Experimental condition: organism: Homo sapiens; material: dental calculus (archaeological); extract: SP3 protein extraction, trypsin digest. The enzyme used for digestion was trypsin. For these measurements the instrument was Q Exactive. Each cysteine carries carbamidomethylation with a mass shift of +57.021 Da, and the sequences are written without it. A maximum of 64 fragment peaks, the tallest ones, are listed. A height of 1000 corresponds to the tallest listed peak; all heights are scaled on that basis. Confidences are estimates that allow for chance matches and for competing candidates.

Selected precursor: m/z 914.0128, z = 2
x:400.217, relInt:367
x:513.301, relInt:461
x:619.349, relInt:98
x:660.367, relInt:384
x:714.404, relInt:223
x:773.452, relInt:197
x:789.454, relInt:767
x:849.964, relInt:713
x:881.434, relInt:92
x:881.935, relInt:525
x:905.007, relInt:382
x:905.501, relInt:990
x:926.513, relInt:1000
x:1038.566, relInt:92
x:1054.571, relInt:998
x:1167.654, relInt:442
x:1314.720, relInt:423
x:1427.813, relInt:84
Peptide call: VGKDLFIQHGLTTNRK
ID confidence: probable, 90%
Mods: none; Molecular formula: C81H135N25O23; Calculated monoisotopic mass: 1826.0163 Da; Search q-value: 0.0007
What each peak is: 926.51 [y8], 1054.57 [y9], 905.50 [prec-NH3(2+)], 789.45 [y7], 513.30 [b5], 1167.65 [y10], 1314.72 [y11], 660.37 [b6], 905.01 [prec-H2O(2+)], 400.22 [b4], 714.40 [y12(2+)], 773.45 [b7], 619.35 [y5], 1038.57 [b9], 1427.81 [y12]